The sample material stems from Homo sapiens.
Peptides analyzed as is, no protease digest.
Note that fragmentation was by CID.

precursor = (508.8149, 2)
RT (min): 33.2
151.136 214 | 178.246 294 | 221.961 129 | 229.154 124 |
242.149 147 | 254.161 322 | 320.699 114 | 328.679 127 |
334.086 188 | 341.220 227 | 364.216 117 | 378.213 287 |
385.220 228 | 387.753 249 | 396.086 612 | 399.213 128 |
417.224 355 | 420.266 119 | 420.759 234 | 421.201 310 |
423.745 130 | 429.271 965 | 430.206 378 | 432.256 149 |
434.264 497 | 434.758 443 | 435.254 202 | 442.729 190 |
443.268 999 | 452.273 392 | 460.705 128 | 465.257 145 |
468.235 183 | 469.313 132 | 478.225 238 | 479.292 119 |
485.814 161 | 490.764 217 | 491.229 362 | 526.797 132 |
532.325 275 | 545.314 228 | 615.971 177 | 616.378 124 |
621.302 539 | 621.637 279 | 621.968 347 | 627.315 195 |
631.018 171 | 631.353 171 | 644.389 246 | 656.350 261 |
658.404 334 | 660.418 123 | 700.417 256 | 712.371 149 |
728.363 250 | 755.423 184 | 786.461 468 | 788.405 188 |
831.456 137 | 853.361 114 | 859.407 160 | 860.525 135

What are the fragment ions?
443.268 -> b7++ | 434.264 -> b7-H2O++ | 786.461 -> b6+ | 434.758 -> b7-NH3++ | 417.224 -> b3+ | 658.404 -> b5+ | 254.161 -> b2+ | 545.314 -> b4+ | 385.220 -> b6-NH3++ | 341.220 -> y3-H2O+ | 860.525 -> y7+ | 469.313 -> int KLQV | 399.213 -> b3-H2O+ | 320.699 -> b5-H2O++

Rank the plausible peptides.
RPYKLQVL
Certainty: 99%

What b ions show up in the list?
b2, b3, b4, b5, b6 and b7.